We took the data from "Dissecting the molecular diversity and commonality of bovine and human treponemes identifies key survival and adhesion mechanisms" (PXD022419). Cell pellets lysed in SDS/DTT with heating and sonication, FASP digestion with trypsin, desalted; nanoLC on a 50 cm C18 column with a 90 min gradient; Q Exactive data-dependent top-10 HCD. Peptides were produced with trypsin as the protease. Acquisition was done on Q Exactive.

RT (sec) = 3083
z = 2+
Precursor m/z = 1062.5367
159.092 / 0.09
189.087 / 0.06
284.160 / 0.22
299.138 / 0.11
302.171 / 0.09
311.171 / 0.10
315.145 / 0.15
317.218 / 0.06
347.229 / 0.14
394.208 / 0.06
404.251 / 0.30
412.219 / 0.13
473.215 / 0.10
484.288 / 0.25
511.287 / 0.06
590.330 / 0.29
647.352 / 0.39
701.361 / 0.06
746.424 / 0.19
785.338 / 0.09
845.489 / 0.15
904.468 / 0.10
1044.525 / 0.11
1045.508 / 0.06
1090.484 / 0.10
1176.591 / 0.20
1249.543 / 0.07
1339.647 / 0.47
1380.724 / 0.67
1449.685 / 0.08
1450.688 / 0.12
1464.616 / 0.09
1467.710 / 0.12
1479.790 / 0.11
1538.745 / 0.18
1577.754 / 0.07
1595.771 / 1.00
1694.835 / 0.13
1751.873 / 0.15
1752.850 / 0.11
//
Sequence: TSLAGVGAQYDSEVVYHSLK [0.99]
Mods: none
Elemental formula: C94H146N24O32
Precursor mass error: +2.5 ppm
Explained intensity: 59%
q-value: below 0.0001
Residues whose order the peaks leave open: T1-S2, D11-E13, S18-K20
Marked peaks:
- 189.09: b2
- 284.16: b3-H2O
- 302.17: b3
- 347.23: y3
- 412.22: b5-H2O
- 484.29: y4
- 511.29: b6-H2O
- 647.35: y5
- 746.42: y6
- 845.49: y7
- 1176.59: y10
- 1339.65: y11
- 1450.69: y12-NH3
- 1467.71: y12
- 1538.75: y13
- 1577.75: y14-H2O
- 1595.77: y14
- 1694.84: y15
- 1751.87: y16